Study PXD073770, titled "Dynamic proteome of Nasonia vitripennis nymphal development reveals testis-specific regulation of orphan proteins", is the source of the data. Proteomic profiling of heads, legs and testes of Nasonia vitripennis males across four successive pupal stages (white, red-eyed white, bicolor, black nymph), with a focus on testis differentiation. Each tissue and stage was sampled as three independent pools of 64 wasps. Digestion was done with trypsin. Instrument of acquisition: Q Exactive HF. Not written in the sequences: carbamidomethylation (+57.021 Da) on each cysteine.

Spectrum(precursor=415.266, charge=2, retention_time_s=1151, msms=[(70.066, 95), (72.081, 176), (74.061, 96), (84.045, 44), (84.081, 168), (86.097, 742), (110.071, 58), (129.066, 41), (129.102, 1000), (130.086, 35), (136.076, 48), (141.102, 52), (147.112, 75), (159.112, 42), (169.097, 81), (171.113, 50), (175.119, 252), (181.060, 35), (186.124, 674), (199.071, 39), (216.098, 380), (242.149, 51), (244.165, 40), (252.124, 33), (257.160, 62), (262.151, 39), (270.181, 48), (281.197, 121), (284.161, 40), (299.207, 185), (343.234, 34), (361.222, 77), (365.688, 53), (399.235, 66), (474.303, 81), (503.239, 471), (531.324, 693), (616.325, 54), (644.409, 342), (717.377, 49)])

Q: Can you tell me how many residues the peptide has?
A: The peptide is 8 residues long.

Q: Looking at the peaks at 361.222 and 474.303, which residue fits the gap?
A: The residue matching the gap of 113.081 is leucine or isoleucine (L/I), residue mass 113.084.

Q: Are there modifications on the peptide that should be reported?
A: Nope.

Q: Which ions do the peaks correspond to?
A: 175.119 y1, 262.151 y2, 361.222 y3, 474.303 y4, 531.324 y5, 644.409 y6, 186.124 b2, 299.207 b3, 257.160 y5-H2O++, 169.097 b2-NH3, 281.197 b3-H2O, 171.113 int(IG), 270.181 int(GIV), 72.081 imm V, 84.081 imm K-NH3, 86.097 imm L/I

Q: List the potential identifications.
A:
1. GKIGIVSR [0.99]

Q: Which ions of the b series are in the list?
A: b2 and b3.

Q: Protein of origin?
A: Succinate--CoA ligase [ADP/GDP-forming] subunit alpha, mitochondrial (A0A7M7IVN7), residues 179 to 186.

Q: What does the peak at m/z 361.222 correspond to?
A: The peak at m/z 361.222 comes from y3, that is, the last 3 residues (VSR), charge 1+.